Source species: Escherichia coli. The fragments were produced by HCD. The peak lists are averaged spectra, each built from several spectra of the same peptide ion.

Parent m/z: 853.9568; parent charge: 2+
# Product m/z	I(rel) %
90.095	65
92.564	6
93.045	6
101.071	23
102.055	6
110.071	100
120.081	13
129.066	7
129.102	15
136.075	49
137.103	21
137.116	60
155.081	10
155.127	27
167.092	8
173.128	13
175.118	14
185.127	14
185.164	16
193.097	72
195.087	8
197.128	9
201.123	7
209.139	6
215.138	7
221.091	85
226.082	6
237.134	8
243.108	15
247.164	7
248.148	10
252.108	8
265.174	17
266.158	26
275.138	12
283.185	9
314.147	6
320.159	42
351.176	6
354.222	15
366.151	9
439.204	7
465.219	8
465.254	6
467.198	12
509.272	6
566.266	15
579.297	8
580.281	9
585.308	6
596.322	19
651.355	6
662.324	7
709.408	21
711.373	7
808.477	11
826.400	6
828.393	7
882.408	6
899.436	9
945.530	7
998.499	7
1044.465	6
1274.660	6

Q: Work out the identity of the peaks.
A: y1 = 155.127, y2 = 283.185, y3 = 354.222, y5 = 596.322, y6 = 709.408, y7 = 808.477, y8 = 945.530, y11 = 1274.660, b2 = 221.091, b3 = 320.159, b8 = 899.436, b9 = 998.499, y1-H2O = 137.116, y2-H2O = 265.174, y2-NH3 = 266.158, y4-NH3 = 465.254, y5-NH3 = 579.297, b8-NH3 = 882.408, a2 = 193.097, int. LT-H2O = 197.128, int. HV-CO = 209.139, int. LT = 215.138, int. HV = 237.134, int. NQ = 243.108, int. NH = 252.108, int. NQA = 314.147, int. NHV = 351.176, int. NNH = 366.151, int. NNHV = 465.219, int. TNNH = 467.198, imm Q = 101.071, imm H = 110.071, imm Y = 136.075

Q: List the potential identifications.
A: GYVLTNNHVINQAQK(+8) (99%)

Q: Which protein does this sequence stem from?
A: Periplasmic pH-dependent serine endoprotease DegQ (degQ, P39099), residues 102 to 116.

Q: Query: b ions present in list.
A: b2, b3, b8 and b9.

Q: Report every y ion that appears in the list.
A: y1, y2, y3, y5, y6, y7, y8 and y11.